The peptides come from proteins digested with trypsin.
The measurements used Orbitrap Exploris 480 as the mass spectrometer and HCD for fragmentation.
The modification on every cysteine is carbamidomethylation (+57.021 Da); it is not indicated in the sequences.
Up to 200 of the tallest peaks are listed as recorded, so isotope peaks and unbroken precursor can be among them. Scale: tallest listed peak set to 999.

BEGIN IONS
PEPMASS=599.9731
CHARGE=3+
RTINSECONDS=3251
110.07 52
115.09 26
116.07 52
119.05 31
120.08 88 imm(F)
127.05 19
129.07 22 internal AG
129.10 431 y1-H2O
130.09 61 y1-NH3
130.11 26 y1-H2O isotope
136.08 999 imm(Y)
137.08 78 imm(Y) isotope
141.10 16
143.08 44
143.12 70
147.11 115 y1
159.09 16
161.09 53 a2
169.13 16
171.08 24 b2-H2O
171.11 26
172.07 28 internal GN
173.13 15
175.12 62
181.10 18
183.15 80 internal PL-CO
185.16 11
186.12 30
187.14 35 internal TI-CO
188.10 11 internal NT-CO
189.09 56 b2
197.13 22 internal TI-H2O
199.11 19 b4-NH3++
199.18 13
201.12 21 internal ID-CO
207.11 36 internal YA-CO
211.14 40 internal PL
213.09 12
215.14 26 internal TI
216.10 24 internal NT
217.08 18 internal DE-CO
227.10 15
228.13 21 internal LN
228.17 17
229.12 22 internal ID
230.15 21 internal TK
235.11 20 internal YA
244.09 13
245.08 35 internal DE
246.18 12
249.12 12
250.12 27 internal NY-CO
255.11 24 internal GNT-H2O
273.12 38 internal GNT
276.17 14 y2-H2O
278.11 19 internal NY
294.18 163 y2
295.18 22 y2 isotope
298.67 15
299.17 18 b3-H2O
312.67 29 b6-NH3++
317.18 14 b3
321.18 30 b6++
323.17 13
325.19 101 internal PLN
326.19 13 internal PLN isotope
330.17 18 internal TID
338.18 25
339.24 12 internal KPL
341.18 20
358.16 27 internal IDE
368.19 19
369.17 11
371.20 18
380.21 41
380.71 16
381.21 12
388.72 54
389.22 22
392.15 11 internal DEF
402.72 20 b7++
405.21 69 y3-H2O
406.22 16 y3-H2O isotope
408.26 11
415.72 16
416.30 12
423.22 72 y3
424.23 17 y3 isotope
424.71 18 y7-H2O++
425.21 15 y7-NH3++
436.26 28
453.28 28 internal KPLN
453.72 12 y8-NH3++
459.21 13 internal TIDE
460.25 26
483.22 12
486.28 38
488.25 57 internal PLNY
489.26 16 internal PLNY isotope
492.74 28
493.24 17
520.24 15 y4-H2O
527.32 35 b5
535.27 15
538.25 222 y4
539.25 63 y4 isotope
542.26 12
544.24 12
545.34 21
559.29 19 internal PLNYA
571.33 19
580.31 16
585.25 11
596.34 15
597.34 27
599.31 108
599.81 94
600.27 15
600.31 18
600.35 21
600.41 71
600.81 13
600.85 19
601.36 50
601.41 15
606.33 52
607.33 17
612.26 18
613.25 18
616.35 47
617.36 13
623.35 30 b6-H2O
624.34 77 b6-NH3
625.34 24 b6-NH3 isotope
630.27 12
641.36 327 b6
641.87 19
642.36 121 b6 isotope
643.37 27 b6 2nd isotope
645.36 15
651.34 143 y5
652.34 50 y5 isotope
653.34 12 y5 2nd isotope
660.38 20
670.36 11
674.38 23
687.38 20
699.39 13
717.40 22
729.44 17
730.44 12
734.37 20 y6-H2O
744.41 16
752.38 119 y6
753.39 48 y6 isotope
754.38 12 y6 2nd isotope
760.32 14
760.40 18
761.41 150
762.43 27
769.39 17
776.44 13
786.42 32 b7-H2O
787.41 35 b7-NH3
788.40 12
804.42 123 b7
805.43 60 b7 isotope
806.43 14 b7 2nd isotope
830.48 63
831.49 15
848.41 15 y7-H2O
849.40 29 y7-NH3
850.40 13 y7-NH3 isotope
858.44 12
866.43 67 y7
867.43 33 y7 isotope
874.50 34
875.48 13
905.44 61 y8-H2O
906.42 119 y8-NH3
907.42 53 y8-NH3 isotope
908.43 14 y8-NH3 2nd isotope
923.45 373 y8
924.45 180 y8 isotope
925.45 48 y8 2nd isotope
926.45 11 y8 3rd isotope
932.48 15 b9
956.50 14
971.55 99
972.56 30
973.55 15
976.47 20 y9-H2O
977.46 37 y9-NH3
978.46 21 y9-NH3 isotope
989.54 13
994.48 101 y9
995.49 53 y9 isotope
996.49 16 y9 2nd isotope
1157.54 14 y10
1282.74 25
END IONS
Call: STKPLNYAGNTIDEFK
P(correct): 99%
Mods: none
Precursor error: +1.7 ppm
Cleavages seen: 13 of 15
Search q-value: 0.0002
Termini: one end was not made by the enzyme
Stretches of unproven order: S1-T2, P4-L5